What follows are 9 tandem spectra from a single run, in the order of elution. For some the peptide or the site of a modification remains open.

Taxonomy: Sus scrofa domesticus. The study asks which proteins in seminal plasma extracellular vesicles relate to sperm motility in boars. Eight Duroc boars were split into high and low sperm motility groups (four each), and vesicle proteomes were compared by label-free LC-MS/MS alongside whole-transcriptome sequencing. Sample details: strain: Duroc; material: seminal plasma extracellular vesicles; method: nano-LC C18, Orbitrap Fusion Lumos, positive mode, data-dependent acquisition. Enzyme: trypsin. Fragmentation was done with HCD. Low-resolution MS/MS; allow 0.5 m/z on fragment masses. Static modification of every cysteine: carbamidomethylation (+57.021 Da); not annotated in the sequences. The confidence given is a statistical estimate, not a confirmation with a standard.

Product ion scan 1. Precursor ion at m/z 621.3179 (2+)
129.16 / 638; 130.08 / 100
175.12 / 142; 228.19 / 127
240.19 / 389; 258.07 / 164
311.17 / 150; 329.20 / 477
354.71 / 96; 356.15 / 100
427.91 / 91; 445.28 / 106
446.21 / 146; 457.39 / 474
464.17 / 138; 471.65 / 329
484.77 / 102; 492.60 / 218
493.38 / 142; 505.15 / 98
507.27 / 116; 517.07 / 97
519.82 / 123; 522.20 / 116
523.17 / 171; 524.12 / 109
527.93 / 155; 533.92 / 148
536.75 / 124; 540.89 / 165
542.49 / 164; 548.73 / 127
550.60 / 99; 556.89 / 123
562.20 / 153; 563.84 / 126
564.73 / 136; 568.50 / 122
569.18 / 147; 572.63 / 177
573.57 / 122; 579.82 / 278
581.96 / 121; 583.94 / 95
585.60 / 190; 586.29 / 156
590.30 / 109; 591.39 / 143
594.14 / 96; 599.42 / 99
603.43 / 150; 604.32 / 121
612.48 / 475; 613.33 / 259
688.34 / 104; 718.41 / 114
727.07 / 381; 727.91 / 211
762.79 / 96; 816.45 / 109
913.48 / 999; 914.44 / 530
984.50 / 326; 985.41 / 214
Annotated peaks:
ion	m/z
y1	175.12
y2-H2O	228.19
b2-H2O	240.19
b2	258.07
b3-H2O	311.17
b3	329.20
y9++	457.39
y11++	556.89
prec-H2O++	612.48
y6	688.34
y8	816.45
y9	913.48
y9 iso1	914.44
y10	984.50
y10 iso1	985.41
Best match: EKAPGAGQQEAR
Confidence: 0.90
PTMs: none
Share of listed intensity explained: 39%
Cleavages seen: 6 of 11
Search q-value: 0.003
Neutral mass: 1240.621 Da
Stretches of unproven order: G5-A6, G7-A11

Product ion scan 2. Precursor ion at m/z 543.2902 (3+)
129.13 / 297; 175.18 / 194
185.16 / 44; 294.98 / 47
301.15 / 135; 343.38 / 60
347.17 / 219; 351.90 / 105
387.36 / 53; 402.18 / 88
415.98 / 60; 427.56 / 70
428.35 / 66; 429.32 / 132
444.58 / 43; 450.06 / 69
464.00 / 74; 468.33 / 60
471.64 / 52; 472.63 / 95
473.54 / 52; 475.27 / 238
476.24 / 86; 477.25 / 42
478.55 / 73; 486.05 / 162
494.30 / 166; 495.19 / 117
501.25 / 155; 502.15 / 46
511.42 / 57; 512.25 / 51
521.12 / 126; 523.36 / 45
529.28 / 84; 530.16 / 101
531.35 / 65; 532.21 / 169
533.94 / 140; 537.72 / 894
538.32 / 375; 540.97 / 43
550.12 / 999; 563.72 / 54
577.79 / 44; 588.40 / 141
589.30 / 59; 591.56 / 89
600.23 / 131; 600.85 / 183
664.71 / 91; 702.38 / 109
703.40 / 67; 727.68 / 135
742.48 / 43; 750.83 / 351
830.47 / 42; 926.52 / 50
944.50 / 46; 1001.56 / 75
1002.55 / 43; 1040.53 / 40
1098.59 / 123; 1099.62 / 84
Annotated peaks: no assignments
Best match: no peptide assigned
Neutral mass: 1626.849 Da

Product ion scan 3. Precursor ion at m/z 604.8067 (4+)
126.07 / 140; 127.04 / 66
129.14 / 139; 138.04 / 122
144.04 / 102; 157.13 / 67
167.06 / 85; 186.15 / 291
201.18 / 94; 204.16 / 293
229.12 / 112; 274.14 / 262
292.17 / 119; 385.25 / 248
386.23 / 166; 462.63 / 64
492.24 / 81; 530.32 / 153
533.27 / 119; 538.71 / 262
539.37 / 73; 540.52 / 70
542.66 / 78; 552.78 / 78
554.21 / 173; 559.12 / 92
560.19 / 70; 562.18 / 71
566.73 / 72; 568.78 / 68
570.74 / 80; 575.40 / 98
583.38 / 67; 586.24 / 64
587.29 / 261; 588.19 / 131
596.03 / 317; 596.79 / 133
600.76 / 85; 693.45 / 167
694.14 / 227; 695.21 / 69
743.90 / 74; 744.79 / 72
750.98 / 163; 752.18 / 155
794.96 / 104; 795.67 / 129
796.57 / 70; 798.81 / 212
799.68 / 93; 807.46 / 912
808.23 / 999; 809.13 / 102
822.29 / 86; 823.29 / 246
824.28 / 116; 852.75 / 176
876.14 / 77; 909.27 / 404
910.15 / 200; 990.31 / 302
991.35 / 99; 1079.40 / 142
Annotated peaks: no assignments
Best match: none found
Neutral mass: 2415.198 Da

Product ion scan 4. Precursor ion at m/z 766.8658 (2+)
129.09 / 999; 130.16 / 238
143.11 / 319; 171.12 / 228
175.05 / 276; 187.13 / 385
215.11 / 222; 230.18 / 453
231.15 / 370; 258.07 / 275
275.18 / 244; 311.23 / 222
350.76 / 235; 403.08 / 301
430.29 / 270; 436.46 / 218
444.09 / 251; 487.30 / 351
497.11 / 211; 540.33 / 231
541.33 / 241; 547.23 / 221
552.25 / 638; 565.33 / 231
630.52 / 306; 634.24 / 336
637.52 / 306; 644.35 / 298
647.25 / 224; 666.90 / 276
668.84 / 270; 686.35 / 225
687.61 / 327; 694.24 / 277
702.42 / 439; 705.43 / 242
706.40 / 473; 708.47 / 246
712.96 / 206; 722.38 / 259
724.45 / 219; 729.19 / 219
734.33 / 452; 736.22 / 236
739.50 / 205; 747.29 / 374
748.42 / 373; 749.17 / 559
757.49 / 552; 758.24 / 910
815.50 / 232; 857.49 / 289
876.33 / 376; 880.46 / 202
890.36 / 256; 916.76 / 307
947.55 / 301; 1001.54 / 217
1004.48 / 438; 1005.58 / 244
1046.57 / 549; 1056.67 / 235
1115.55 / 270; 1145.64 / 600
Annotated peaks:
ion	m/z
a2	143.11
b2	171.12
y1	175.05
y4	547.23
y5	634.24
y6	747.29
prec-H2O++	758.24
y7	876.33
y8	947.55
y9	1004.48
y9 iso1	1005.58
y10-NH3	1115.55
Best match: AVTEQGAELSNEER
Confidence: 0.99
PTMs: none
Share of listed intensity explained: 20%
Cleavages seen: 8 of 13
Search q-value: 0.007
Neutral mass: 1531.717 Da
Stretches of unproven order: A1-V2, T3-Q5, N11-E13

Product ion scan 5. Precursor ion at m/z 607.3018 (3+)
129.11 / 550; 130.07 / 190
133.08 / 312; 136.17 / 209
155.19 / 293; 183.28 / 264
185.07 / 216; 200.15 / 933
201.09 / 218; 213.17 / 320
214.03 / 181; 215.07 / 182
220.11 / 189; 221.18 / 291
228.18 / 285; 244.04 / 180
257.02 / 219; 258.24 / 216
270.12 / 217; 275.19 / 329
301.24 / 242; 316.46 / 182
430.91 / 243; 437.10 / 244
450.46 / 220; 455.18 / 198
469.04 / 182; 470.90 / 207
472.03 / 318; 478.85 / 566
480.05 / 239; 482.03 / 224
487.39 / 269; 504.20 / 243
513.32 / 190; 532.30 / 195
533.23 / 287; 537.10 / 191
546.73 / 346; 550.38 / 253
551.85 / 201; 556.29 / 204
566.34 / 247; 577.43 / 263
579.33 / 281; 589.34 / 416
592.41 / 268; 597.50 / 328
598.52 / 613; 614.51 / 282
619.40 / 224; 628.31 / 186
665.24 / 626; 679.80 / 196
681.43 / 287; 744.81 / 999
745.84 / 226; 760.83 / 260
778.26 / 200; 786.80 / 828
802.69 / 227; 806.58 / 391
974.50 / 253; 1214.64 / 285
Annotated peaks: no assignments
Best match: no reliable match
Neutral mass: 1818.884 Da

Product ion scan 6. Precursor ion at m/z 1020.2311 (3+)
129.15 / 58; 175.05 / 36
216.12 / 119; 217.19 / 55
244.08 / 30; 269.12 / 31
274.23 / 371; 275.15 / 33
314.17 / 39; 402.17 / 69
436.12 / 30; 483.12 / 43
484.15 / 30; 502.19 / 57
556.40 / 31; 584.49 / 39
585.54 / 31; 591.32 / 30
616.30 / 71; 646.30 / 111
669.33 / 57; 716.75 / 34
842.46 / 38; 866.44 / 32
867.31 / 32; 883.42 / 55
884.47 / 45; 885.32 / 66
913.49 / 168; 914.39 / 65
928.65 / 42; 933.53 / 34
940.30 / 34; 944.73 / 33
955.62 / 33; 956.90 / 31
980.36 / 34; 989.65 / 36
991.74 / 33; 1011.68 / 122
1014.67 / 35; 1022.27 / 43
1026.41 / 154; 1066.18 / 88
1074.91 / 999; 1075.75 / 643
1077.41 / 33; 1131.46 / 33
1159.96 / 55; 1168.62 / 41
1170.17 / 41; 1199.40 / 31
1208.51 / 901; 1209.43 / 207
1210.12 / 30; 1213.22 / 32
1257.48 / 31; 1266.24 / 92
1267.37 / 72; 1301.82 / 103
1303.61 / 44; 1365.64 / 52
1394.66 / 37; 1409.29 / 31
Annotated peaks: no assignments
Best match: not identified
Neutral mass: 3057.671 Da

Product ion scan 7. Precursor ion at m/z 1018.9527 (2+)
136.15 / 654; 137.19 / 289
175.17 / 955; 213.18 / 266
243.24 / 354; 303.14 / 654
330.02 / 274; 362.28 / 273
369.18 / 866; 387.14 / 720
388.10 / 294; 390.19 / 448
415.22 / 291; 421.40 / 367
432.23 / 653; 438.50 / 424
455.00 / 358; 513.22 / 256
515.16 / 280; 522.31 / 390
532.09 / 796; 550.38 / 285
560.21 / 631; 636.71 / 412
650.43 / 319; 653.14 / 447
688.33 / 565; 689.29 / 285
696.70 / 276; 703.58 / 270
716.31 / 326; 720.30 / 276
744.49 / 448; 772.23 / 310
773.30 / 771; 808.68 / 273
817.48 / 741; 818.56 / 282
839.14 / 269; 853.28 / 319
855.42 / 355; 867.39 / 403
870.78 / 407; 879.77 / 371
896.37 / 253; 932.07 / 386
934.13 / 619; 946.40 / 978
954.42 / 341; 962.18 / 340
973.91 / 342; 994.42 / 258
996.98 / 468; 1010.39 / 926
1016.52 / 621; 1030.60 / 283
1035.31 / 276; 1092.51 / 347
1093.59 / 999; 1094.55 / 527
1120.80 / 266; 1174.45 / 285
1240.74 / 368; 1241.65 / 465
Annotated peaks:
ion	m/z
immonium Y	136.15
y1	175.17
y2	303.14
b4-H2O	369.18
b4	387.14
y3-NH3	415.22
y3	432.23
b5	550.38
y4	560.21
y5	688.33
y5 iso1	689.29
y11++	744.49
y6	817.48
y6 iso1	818.56
b15++	932.07
y7	946.40
y8	1093.59
y8 iso1	1094.55
y9	1240.74
Best match: (pyro)-QMGSYSCFFEEKKEQR
Confidence: 0.99
PTMs: cyclisation to pyroglutamate on the N-terminus
Share of listed intensity explained: 40%
Cleavages seen: 11 of 15
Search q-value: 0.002
Neutral mass: 2035.891 Da
Stretches of unproven order: Q1-S4, S6-C7

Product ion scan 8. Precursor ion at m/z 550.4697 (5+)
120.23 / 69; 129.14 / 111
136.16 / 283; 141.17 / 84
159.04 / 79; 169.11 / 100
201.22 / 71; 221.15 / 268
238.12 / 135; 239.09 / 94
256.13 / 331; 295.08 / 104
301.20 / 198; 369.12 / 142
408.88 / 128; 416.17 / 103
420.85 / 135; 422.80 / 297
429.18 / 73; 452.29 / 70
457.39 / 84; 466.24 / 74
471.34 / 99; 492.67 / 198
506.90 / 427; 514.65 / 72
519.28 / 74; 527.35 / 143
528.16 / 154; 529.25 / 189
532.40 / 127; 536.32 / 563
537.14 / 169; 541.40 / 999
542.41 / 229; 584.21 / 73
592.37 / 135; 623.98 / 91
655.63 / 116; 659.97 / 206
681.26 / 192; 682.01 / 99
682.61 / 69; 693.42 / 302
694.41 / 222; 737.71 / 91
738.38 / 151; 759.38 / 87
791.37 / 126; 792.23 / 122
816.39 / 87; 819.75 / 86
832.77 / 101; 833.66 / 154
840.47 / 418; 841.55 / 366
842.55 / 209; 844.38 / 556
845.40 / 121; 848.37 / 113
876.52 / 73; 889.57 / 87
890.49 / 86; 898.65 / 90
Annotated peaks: no assignments
Best match: no confident match
Neutral mass: 2747.312 Da

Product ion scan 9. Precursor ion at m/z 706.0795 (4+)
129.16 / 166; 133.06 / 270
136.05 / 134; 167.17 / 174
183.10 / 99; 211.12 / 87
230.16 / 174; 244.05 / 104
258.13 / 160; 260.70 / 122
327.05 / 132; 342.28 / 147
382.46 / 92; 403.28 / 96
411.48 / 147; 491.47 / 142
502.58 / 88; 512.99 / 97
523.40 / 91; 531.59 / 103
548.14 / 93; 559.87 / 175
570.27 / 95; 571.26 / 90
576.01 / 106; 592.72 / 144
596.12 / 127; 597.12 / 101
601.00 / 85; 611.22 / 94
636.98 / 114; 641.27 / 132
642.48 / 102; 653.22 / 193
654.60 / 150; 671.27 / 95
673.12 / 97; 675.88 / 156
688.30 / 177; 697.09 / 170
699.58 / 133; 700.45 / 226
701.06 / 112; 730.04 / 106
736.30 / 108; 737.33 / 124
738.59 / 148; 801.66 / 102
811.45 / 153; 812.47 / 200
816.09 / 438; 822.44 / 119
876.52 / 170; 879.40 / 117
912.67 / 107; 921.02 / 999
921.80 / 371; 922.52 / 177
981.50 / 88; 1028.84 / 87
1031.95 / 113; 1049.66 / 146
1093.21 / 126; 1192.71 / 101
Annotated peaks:
ion	m/z
y1-H2O	129.16
immonium Y	136.05
y4	403.28
y6	653.22
y14++	816.09
y16++	921.02
b9	981.50
y18++	1049.66
y19++	1093.21
Best match: GGTCNFSPCPLFNRIEGTCYSGKAK
Confidence: 0.90
PTMs: only the fixed ones
Share of listed intensity explained: 25%
Cleavages seen: 6 of 24
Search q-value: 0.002
Neutral mass: 2820.289 Da
Stretches of unproven order: G1-F6, P8-C9, P10-L11, F12-C19, Y20-S21, G22-K25